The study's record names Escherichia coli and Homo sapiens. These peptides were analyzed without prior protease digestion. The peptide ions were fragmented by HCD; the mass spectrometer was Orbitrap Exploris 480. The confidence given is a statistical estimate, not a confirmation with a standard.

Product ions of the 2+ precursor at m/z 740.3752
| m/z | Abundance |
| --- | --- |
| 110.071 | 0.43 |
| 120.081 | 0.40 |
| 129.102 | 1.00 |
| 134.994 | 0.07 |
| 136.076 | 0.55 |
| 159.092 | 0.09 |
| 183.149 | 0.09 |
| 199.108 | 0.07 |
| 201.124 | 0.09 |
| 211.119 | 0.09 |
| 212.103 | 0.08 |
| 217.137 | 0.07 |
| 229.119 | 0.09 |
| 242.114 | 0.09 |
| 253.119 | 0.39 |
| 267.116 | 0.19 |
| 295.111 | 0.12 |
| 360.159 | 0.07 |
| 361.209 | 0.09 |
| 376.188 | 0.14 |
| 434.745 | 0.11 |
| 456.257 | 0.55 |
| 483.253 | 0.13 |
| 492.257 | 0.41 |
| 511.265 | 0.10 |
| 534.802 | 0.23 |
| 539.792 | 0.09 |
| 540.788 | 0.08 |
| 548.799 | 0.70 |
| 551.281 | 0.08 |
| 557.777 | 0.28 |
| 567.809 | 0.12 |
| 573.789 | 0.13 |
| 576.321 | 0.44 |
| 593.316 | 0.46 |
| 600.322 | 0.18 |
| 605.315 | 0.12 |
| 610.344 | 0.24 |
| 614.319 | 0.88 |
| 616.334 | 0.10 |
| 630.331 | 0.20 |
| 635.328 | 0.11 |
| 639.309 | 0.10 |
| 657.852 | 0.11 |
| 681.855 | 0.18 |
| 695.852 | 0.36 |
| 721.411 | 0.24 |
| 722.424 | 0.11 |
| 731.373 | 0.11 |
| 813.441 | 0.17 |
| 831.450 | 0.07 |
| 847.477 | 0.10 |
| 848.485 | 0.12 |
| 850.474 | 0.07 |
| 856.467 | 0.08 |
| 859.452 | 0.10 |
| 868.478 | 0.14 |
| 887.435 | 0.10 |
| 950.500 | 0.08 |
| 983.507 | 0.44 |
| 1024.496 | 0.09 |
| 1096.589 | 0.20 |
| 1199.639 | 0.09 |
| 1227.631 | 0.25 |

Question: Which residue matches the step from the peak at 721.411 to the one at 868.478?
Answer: Subtraction gives 147.067, which matches the residue mass of phenylalanine (F) (147.068).

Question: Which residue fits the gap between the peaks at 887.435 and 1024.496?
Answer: The residue mass of histidine (H) is 137.059, which matches the gap of 137.061.

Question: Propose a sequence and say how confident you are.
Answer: {"ARLDHKFDLMYA": "99%"}

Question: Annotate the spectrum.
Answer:
253.119: y2 +YA
887.435: y7
1024.496: y8 +H
456.257: b4
593.316: b5 +H
721.411: b6 +K
361.209: b6^2
868.478: b7 +F
434.745: b7^2
983.507: b8 +D
492.257: b8^2
1096.589: b9 +L
548.799: b9^2
1227.631: b10 +M
614.319: b10^2
695.852: b11^2 +Y
211.119: b2-NH3
850.474: b7-H2O
483.253: b8-H2O^2
539.792: b9-H2O^2
605.315: b10-H2O^2
1199.639: a10
731.373: prec-H2O^2
201.124: int LD-CO
229.119: int LD
267.116: int MY-CO
295.111: int MY
360.159: int DLM
376.188: int FDL
110.071: imm. H
120.081: imm. F
136.076: imm. Y

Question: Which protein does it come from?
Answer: Tubulin alpha chain-like 3 (TUBAL3, A6NHL2, Homo sapiens), residues 396 to 407 (not unique: other genes encoding it, 6).